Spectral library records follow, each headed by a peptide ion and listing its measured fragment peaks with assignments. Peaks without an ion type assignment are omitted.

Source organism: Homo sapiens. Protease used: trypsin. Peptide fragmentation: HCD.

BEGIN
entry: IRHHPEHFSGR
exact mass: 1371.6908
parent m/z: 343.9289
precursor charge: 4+
Ion m/z      rel_int      label
--------------------------------------
110.072      100          imm H
120.081      60           imm F
158.092      3            y1-17
175.120      17           y1
232.141      9            y2
233.624      11           y4^2
270.192      9            b2
272.660      3            b4^2
277.137      5            y7^3
302.153      15           y5^2
319.173      46           y3
322.823      12           y8^3
339.428      10           p-18^4
339.679      9            p-17^4
364.162      5            int HPE
379.256      3            a3
385.708      9            b6^2
407.253      19           b3
415.201      14           y7^2
454.237      14           b7^2
466.242      21           y4
544.308      13           b4
603.299      8            y5
732.343      4            y6
770.405      5            b6
END
Confidence: 0.99